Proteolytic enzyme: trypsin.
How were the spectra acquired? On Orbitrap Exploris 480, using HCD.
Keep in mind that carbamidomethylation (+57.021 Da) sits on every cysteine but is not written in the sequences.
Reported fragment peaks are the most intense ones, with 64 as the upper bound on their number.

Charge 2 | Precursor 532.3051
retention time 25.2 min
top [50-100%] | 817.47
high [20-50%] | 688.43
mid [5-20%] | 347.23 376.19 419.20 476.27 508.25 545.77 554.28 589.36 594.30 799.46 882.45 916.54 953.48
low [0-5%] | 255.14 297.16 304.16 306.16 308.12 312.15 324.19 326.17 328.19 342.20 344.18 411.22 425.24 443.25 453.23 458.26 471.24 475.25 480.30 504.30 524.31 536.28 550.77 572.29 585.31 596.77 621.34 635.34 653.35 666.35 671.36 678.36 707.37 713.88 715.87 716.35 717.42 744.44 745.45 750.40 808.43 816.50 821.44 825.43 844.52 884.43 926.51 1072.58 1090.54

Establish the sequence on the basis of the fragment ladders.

The precursor, m/z 532.3051 with charge state 2+, has neutral mass 1062.596 Da.

Take water plus a proton (19.018) as the start and read the y series from the C-terminus:
y 347.23: +328.21 = a gap that this step does not resolve
y 476.27: +129.04 = E
y 589.36: +113.09 = L/I
y 688.43: +99.07 = V
y 817.47: +129.04 = E
y 916.54: +99.07 = V
Remaining mass between the last y ion and MH+: 147.06 = F

From a start of one proton (1.007), the b ions read from the N-terminal end:
b 376.19: +375.18 = a gap that this step does not resolve
b 475.25: +99.06 = V

Putting the steps together: FVEVLE[328.21]. This is not a full sequence. L = Leu or Ile.

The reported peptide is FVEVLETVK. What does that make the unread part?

328.21 = TVK (calculated 328.211)
Whole peptide: calculated 1062.596 Da, measured 1062.596.

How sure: confident
Identified fragments:
int(EVL-H2O): 324.19
int(LET-H2O): 326.17
int(VEV): 328.19
int(EVL): 342.20
int(LET): 344.18
y_3+: 347.23
b_3+: 376.19
int(VLET): 443.25
y_4-H2O+: 458.26
int(EVLE): 471.24
b_4+: 475.25
y_4+: 476.27
y_5+: 589.36
y_6+: 688.43
y_7-H2O+: 799.46
y_7+: 817.47
y_8+: 916.54